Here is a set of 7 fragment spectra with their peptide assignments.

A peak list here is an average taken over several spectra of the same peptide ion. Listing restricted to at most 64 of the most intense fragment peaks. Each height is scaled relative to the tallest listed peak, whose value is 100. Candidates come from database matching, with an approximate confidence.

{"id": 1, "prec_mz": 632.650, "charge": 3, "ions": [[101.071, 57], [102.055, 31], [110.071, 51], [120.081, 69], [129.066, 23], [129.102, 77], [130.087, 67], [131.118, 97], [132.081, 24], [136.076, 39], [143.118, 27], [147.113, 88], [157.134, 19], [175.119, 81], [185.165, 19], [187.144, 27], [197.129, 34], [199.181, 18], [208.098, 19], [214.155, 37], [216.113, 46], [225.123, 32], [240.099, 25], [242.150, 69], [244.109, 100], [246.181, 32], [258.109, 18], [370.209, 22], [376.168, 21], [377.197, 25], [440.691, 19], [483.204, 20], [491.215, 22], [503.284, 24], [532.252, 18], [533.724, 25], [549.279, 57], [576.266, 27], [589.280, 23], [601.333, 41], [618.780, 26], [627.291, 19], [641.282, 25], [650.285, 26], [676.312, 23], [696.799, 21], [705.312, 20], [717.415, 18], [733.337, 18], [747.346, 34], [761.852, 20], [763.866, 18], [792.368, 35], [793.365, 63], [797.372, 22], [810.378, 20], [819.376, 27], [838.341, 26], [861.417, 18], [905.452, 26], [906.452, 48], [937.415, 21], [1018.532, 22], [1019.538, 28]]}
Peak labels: 147.11: y1 +K, 246.18: y2 +V, 503.28: y4 +EQ, 717.42: y6 +TI, 763.87: y13 2+, 242.15: b2 +LQ, 370.21: b3 +Q, 129.10: y1-H2O, 130.09: y1-NH3, 225.12: b2-NH3, 214.16: a2, 101.07: imm Q, 102.06: imm E
Peptide: LQQIEEETGLTIEQVK plus a potassium ion in place of a proton (+37.956 Da), site not determined
Estimated probability: 0.90
Lower-ranked matches: none

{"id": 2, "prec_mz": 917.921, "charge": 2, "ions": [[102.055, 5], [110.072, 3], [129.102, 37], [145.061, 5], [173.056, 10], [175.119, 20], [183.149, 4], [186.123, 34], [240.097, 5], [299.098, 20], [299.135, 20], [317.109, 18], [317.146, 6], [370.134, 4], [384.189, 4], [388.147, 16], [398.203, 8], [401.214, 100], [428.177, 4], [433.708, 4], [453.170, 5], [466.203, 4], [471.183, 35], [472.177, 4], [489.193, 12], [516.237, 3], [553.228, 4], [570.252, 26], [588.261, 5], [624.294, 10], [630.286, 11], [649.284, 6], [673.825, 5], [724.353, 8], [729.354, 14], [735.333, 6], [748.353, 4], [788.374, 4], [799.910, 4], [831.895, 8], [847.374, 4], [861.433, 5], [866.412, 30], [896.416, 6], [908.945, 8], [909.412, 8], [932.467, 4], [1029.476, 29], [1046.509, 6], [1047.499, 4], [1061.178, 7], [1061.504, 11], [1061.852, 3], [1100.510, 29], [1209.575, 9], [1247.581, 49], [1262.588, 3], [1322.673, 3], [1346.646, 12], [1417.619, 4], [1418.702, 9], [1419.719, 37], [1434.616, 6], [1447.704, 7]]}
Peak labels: 175.12: y1 +R, 401.21: y3 +PE, 516.24: y4 +D, 630.29: y5 +N, 729.35: y6 +V, 866.41: y7 +H, 1029.48: y8 +Y, 1100.51: y9 +A, 1247.58: y10 +F, 624.29: y10 2+, 1346.65: y11 +V, 673.83: y11 2+, 1447.70: y12 +T, 724.35: y12 2+, 788.37: y14 2+ +GA, 831.90: y15 2+ +S, 173.06: b1 +[Carbamyl]-E, 317.11: b3 +SG, 388.15: b4 +A, 489.19: b5 +T, 588.26: b6 +V, 735.33: b7 +F, 1434.62: b13, 384.19: y3-NH3, 299.10: b3-H2O, 370.13: b4-H2O, 471.18: b5-H2O, 570.25: b6-H2O, 145.06: a1, 909.41: parent-NH3 2+, 317.15: int SGAT, 466.20: int HVND, 102.06: imm E, 110.07: imm H
Peptide: [Carbamyl]-ESGATVFAYHVNDPER
Estimated probability: 0.99
Lower-ranked matches: none
Modifications: carbamylation on the N-terminus
Monoisotopic mass: 1833.8282 Da
Explained intensity: 67%

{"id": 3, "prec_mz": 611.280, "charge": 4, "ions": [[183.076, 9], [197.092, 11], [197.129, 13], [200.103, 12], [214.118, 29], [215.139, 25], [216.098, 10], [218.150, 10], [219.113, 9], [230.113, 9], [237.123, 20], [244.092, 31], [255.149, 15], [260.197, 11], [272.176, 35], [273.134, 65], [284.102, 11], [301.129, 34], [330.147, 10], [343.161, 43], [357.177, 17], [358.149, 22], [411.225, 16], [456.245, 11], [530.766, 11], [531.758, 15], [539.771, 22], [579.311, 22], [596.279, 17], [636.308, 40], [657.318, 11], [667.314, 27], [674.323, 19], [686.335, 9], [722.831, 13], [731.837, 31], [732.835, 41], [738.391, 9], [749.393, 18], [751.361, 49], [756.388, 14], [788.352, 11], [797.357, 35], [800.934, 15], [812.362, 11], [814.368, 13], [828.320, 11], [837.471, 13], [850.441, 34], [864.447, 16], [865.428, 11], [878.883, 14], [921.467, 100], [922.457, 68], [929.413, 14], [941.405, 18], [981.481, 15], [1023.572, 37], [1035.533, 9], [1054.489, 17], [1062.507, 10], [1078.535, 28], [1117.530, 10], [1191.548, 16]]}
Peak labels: 218.15: y2 +AK, 828.32: y5 +C[Glutathione]TT, 941.41: y6 +I, 1054.49: y7 +L, 1191.55: y8 +H, 596.28: y8 2+, 674.32: y10 2+ +GV, 731.84: y11 2+ +D, 797.36: y12 2+ +M, 878.88: y13 2+ +Y, 929.41: y14 2+ +T, 214.12: b2 +VN, 343.16: b3 +E, 456.25: b4 +I, 686.34: b6 +ET, 722.83: y11-H2O 2+, 788.35: y12-H2O 2+, 197.09: b2-NH3, 357.18: int NEI
Peptide: VNEIETYMDGVHLIC[Glutathione]TTAK
Estimated probability: 0.99
Lower-ranked matches: none
Modifications: glutathionylation on C15
Monoisotopic mass: 2441.0913 Da
Explained intensity: 25%

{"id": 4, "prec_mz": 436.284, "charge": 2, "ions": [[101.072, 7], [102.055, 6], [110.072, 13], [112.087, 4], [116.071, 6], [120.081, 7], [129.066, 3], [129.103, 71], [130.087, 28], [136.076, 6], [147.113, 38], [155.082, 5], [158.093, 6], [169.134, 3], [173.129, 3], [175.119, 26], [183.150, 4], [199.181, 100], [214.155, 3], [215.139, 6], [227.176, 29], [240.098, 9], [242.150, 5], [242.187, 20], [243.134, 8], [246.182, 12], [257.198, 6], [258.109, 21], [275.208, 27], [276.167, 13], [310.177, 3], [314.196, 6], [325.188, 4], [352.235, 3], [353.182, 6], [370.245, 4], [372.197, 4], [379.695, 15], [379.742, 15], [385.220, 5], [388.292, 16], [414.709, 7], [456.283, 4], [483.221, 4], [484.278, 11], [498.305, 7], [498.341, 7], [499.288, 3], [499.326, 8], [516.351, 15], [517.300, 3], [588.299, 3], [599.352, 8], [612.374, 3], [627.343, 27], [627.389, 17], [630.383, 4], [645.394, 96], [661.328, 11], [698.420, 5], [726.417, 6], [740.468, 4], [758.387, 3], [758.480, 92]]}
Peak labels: 147.11: y1 +K, 275.21: y2 +K, 388.29: y3 +L, 516.35: y4 +Q, 645.39: y5 +E, 758.48: y6 +L, 379.74: y6 2+, 227.18: b2 +IL, 484.28: b4 +EQ, 129.10: y1-H2O, 130.09: y1-NH3, 257.20: y2-H2O, 498.34: y4-H2O, 499.33: y4-NH3, 627.39: y5-H2O, 314.20: y5-H2O 2+, 740.47: y6-H2O, 199.18: a2, 456.28: a4, 214.16: int QL-CO, 215.14: int LE-CO, 240.10: int EQ-H2O, 242.15: int QL, 242.19: int LK, 243.13: int LE, 258.11: int EQ, 370.25: int QLK, 499.29: int EQLK, 101.07: imm Q, 102.06: imm E
Peptide: ILEQLKK
Estimated probability: 0.99
Lower-ranked matches: none
Modifications: none
Monoisotopic mass: 870.5539 Da
Explained intensity: 74%

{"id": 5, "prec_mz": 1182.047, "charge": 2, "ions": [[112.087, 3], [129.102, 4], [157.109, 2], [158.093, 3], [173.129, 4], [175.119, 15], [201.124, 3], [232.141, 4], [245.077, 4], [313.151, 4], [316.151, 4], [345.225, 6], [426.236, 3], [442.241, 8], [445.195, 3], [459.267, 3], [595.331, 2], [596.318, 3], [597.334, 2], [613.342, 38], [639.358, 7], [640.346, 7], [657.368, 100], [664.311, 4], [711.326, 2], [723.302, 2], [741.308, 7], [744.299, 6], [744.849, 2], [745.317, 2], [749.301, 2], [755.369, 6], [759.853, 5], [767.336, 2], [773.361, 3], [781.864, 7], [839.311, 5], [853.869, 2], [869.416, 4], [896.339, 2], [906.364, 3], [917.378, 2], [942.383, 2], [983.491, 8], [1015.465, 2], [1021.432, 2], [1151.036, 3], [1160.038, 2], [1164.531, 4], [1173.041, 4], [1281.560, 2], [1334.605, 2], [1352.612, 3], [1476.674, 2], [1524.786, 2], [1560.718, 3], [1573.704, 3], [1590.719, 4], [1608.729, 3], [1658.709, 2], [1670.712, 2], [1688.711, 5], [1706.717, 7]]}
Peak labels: 175.12: y1 +R, 232.14: y2 +G, 345.23: y3 +L, 459.27: y4 +N, 657.37: y6 +PT, 983.49: y9 +PND, 1524.79: y15, 201.12: b2 +SL, 316.15: b3 +D, 445.20: b4 +E, 839.31: b7 +LQD[Cation:K], 896.34: b8 +G, 1706.72: b16, 157.11: y1-H2O, 158.09: y1-NH3, 442.24: y4-NH3, 639.36: y6-H2O, 640.35: y6-NH3, 755.37: y7-NH3, 869.42: y8-NH3, 1015.47: y19-H2O 2+, 1573.70: b15-H2O, 1688.71: b16-H2O, 173.13: a2, 1173.04: parent-H2O 2+, 245.08: int DE, 313.15: int PTN, 426.24: int PTNL, 112.09: imm R-NH3
Peptide: SLDELQDGSQVAVPNDPTNLGR with a potassium ion in place of a proton (+37.956 Da) (unlocalised)
Estimated probability: 0.99
Lower-ranked matches: none

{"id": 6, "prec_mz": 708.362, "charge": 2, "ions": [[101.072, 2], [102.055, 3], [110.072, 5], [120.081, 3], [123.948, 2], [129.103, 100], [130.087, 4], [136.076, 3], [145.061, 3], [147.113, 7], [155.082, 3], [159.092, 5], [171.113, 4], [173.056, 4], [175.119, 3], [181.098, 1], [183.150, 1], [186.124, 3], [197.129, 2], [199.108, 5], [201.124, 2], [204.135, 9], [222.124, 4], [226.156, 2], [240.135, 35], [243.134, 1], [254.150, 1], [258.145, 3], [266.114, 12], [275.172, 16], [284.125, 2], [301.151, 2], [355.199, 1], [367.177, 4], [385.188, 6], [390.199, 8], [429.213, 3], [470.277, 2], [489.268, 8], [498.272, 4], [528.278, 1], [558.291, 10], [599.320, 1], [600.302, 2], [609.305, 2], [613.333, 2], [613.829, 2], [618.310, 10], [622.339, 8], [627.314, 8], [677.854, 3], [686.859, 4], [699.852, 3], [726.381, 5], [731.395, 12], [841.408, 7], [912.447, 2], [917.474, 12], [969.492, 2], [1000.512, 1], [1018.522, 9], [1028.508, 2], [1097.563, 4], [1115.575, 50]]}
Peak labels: 147.11: y1 +K, 204.14: y2 +G, 275.17: y3 +A, 390.20: y4 +D, 489.27: y5 +V, 618.31: y6 +E, 731.40: y7 +L, 917.47: y8 +W, 1018.52: y9 +T, 1115.58: y10 +P, 558.29: y10 2+, 622.34: y11 2+ +K, 173.06: b1 +[Carbamyl]-E, 301.15: b2 +K, 129.10: y1-H2O, 130.09: y1-NH3, 186.12: y2-H2O, 258.15: y3-NH3, 600.30: y6-H2O, 1000.51: y9-H2O, 1097.56: y10-H2O, 613.33: y11-H2O 2+, 613.83: y11-NH3 2+, 284.13: b2-NH3, 145.06: a1, 699.85: parent-NH3 2+, 171.11: int PT-CO, 181.10: int PT-H2O, 199.11: int PT, 226.16: int KP, 243.13: int LE, 367.18: int PTW-H2O, 385.19: int PTW, 429.21: int WLE, 498.27: int PTWL, 528.28: int WLEV, 627.31: int PTWLE, 726.38: int PTWLEV, 102.06: imm E, 159.09: imm W
Peptide: [Carbamyl]-EKPTWLEVDAGK
Estimated probability: 0.98
Lower-ranked matches: none
Modifications: carbamylation on the N-terminus
Monoisotopic mass: 1414.7092 Da
Explained intensity: 77%

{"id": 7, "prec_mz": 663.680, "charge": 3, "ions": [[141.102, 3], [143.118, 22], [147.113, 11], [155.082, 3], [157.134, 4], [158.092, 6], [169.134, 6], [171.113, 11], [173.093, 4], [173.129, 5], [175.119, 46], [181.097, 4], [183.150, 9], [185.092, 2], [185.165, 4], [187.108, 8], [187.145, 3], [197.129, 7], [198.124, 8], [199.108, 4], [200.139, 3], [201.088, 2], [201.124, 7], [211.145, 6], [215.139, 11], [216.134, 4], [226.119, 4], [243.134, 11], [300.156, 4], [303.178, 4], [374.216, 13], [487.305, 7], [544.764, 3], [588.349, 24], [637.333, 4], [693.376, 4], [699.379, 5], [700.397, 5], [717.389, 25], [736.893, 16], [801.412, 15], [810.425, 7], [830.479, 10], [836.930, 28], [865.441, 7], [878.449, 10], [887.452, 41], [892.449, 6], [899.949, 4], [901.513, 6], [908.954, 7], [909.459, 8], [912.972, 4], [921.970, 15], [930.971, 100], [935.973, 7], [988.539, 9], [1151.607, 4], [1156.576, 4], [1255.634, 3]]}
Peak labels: 175.12: y1 +R, 303.18: y2 +Q, 374.22: y3 +A, 487.31: y4 +L, 588.35: y5 +T, 717.39: y6 +E, 830.48: y7 +L, 901.51: y8 +A, 988.54: y9 +S, 1151.61: y10 +Y, 801.41: y14 2+, 836.93: y15 2+ +A, 887.45: y16 2+ +T, 930.97: y17 2+ +S, 216.13: b2 +KS, 544.76: b10 2+, 158.09: y1-NH3, 699.38: y6-H2O, 878.45: y16-H2O 2+, 921.97: y17-H2O 2+, 198.12: b2-H2O, 199.11: b2-NH3, 300.16: b3-NH3, 1255.63: b12-NH3, 155.08: int TA-H2O, 173.09: int TA, 173.13: int SI-CO, 187.15: int TL-CO, 197.13: int TL-H2O, 201.12: int SI, 215.14: int TL, 243.13: int LE
Peptide: KSTAESIVYSALETLAQR with a sodium ion in place of a proton (+21.982 Da); the site is not settled
Estimated probability: 0.99
Lower-ranked matches: none

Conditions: Organism(s): Escherichia coli. Fragmentation technique: HCD.